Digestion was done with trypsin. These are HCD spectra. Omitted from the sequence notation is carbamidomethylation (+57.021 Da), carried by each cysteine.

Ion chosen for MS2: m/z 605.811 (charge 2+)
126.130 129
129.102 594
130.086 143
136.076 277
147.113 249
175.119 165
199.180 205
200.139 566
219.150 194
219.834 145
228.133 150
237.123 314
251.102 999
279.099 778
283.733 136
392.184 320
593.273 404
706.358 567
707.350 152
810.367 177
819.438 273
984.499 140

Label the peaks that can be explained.
147.113 y1, 593.273 y5, 706.358 y6, 279.099 b2, 392.184 b3, 129.102 y1-H2O, 130.086 y1-NH3, 251.102 a2, 136.076 Imm-Y

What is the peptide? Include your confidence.
- DYLLISNNMK [99%]

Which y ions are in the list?
y1, y5 and y6.